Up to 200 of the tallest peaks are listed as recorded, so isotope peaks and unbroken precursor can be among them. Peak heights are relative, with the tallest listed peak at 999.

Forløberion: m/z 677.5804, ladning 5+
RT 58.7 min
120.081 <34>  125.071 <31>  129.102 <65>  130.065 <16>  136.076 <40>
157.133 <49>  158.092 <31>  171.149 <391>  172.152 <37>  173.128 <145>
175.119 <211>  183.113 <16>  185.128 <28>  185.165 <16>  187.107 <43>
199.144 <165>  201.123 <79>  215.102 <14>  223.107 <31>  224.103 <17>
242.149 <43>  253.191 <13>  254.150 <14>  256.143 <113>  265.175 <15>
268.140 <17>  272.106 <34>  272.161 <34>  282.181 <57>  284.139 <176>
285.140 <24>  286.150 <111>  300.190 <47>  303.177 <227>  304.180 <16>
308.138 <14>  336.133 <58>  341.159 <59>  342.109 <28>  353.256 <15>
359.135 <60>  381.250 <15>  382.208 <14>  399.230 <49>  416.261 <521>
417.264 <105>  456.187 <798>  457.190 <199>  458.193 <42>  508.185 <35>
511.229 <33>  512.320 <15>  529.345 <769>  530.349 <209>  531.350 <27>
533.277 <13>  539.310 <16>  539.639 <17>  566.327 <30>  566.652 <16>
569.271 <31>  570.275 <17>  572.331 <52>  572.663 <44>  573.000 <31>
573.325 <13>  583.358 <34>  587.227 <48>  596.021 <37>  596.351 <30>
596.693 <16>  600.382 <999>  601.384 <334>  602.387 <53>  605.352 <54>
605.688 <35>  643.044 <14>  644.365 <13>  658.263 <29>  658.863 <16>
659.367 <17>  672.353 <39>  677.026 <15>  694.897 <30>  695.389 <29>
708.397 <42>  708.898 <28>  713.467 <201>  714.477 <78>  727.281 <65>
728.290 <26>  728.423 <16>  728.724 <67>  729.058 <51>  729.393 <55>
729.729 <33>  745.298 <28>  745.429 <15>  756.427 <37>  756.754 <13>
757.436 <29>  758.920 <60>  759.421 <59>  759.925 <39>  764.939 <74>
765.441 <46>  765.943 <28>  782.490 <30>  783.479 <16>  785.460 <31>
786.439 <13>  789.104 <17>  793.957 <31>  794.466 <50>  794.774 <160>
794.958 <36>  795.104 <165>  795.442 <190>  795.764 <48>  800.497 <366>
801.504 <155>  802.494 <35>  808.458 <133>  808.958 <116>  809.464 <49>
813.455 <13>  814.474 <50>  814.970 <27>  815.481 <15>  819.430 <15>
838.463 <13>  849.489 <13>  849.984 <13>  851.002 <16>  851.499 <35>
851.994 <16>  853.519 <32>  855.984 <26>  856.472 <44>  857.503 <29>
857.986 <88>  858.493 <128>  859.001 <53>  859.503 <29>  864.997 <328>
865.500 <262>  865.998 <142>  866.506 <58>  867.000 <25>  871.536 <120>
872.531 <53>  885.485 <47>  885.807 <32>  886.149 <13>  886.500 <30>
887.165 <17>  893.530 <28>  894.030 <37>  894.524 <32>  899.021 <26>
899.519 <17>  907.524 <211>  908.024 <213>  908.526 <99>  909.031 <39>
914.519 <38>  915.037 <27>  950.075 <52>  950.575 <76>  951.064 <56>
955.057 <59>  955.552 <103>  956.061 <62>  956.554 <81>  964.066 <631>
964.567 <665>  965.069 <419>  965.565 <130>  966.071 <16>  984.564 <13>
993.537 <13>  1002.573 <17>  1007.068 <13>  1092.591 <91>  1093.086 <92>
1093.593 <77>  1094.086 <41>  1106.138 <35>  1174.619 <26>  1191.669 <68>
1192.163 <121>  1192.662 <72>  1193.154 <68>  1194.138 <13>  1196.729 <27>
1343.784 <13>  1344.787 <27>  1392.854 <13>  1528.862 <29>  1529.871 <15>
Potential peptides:
1. VVTVGQFKIGLIHGHQVIPWGDMASLALLQR (0.99)
Chemical formula: C156H251N43O39S
Mass error: -1.3 ppm
Share of listed intensity explained: 70%
Backbone bonds with an ion: 17 of 30
Protein: Vacuolar protein sorting-associated protein 29 (VPS29, Q9UBQ0)
Neutral mass: 3382.866 Da
Peak identities: 175.119: y1; 303.177: y2; 416.261: y3; 529.345: y4; 265.175: y4²⁺; 600.382: y5; 713.467: y6; 800.497: y7; 871.536: y8; 1002.573: y9; 1174.619: y11; 199.144: b2; 300.190: b3; 793.957: b15²⁺; 857.986: b16²⁺; 572.331: b16³⁺; 907.524: b17²⁺; 605.352: b17³⁺; 964.066: b18²⁺; 643.044: b18³⁺; 756.427: b21³⁺; 794.774: b22³⁺; 838.463: b23³⁺; 158.092: y1-NH3; 286.150: y2-NH3; 399.230: y3-NH3; 512.320: y4-NH3; 583.358: y5-NH3; 782.490: y7-H2O; 783.479: y7-NH3; 853.519: y8-H2O; 984.564: y9-H2O; 282.181: b3-H2O; 381.250: b4-H2O; 566.327: b6-H2O; 955.552: b9-NH3; 955.057: b18-H2O²⁺; 171.149: a2; 157.133: int LA-CO; 173.128: int VT-CO; 183.113: int VT-H2O; 185.128: int LA; 201.123: int VT; 242.149: int LQ; 254.150: int ASL-H2O; 256.143: int PW-CO; 272.161: int ASL; 284.139: int PW; 341.159: int PWG; 359.135: int WGD; 456.187: int PWGD; 587.227: int PWGDM; 658.263: int PWGDMA; 120.081: immonium F; 172.152: a2 13C; 285.140: int PW 13C; 304.180: y2 13C; 417.264: y3 13C; 457.190: int PWGD 13C; 458.193: int PWGD 13C2; 530.349: y4 13C; 531.350: y4 13C2; 572.663: b16³⁺ 13C; 573.000: b16³⁺ 13C2; 601.384: y5 13C; 602.387: y5 13C2; 605.688: b17³⁺ 13C; 795.104: b22³⁺ 13C; 795.442: b22³⁺ 13C2; 801.504: y7 13C; 858.493: b16²⁺ 13C; 859.001: b16²⁺ 13C2; 859.503: b16²⁺ 13C3; 908.024: b17²⁺ 13C; 908.526: b17²⁺ 13C2; 909.031: b17²⁺ 13C3; 956.554: b9-NH3 13C; 964.567: b18²⁺ 13C; 965.069: b18²⁺ 13C2; 965.565: b18²⁺ 13C3

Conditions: The sample was prepared from Homo sapiens. Digest: trypsin. Dissociation method: HCD.